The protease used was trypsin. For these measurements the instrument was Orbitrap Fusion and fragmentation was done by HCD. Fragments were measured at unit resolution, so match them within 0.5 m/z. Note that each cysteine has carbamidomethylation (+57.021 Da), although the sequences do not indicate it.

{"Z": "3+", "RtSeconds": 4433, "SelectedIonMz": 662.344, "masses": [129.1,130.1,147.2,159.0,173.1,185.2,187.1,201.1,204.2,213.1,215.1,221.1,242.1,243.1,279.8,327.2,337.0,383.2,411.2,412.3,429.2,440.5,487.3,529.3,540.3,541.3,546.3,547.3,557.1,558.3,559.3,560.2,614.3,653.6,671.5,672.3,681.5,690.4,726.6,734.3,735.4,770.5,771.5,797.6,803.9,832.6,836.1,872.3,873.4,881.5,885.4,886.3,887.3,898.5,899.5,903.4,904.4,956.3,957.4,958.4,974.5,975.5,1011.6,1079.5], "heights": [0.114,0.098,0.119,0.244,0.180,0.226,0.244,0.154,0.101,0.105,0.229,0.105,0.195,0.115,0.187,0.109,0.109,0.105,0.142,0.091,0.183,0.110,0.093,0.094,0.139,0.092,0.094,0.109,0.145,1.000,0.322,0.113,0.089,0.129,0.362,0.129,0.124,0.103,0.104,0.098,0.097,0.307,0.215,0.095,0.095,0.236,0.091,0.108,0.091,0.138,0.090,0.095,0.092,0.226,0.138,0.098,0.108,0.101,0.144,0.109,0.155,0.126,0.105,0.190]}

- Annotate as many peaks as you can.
  * 129.1 = y1-H2O+
* 147.2 = y1+
* 159.0 = immonium W
* 187.1 = y2-NH3+
* 204.2 = y2+
* 215.1 = a2+
* 279.8 = y6++
* 411.2 = b3-H2O+
* 429.2 = b3+
* 540.3 = y6-H2O+
* 558.3 = y6+
* 559.3 = y6+ M+1
* 671.5 = y7+
* 672.3 = y7+ M+1
* 770.5 = y8+
* 872.3 = y16++
* 881.5 = y9-NH3+
* 885.4 = b7-H2O+
* 886.3 = b7-NH3+
* 898.5 = y9+
* 899.5 = y9+ M+1
* 903.4 = b7+
* 957.4 = b8-NH3+
* 958.4 = b8-NH3+ M+1
* 974.5 = b8+
* 1011.6 = y10+

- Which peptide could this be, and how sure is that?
  ELWMDNNALQVLPGSIGK - confident

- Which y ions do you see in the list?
  y1, y2, y6, y7, y8, y9, y10 and y16.